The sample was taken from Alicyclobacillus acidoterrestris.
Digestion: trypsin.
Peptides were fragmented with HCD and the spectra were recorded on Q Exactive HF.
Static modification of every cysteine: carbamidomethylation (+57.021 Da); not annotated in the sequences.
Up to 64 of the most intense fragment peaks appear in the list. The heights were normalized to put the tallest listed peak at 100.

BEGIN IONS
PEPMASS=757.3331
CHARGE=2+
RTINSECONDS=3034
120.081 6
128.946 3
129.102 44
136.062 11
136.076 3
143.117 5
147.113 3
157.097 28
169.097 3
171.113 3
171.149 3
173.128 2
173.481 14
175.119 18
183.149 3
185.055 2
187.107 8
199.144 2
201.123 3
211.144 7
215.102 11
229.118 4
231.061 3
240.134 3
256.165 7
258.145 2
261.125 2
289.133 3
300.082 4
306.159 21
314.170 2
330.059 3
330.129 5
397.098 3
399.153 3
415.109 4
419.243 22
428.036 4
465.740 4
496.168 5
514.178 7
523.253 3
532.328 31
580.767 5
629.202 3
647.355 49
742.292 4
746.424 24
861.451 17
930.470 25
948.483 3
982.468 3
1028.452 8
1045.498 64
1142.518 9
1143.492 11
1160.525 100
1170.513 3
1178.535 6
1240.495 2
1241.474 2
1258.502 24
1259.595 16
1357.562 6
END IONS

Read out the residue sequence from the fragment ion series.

A neutral mass of 1512.652 Da follows from the precursor at m/z 757.3331 with charge 2+.

y ions in order from the C-terminus, measured from water plus a proton (19.018):
y1 175.119: +156.101 = R
y2 306.159: +131.040 = M
y3 419.243: +113.084 = L/I
y4 532.328: +113.085 = L/I
y5 647.355: +115.027 = D
y6 746.424: +99.069 = V
y7 861.451: +115.027 = D
y8 1028.452: +167.001 = S(+79.97)
y10 1258.502: +230.050 = a gap consistent with D + D
y11 1357.562: +99.060 = V
Delta (MH+ - last y): 156.10 = possibly R, or G + V (order not shown)

From a start of one proton (1.007), the b ions read from the N-terminal end:
b(n) 157.097: +156.090 = possibly R, or G + V (order not shown)
b(n) 256.165: +99.068 = V

That gives [gap 156.090]V[gap 230.050]S[Phospho]DVDLLMR; these steps do not settle the rest. Leu and Ile weigh the same, so both are written L.

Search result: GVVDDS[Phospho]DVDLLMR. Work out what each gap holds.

- GV: calculated 156.090, observed 156.090
- DD: calculated 230.054, observed 230.050
The whole peptide comes to 1512.653 Da, against 1512.652 measured.

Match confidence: 99%
Fragment annotation: 129.102 (a2), 157.097 (b2), 171.149 (int. VV-CO), 175.119 (y1), 187.107 (int. VD-CO), 199.144 (int. VV), 201.123 (int. DL-CO), 215.102 (int. VD), 229.118 (int. DL), 231.061 (int. DD), 256.165 (b3), 289.133 (y2-NH3), 306.159 (y2), 314.170 (int. VVD), 330.129 (int. VDD), 419.243 (y3), 465.740 (y8-H3PO4 2+), 523.253 (y9-H3PO4 2+), 532.328 (y4), 580.767 (y10-H3PO4 2+), 647.355 (y5), 746.424 (y6), 861.451 (y7), 930.470 (y8-H3PO4), 1028.452 (y8), 1045.498 (y9-H3PO4), 1160.525 (y10-H3PO4), 1240.495 (y10-H2O), 1241.474 (y10-NH3), 1258.502 (y10), 1259.595 (y11-H3PO4), 1357.562 (y11)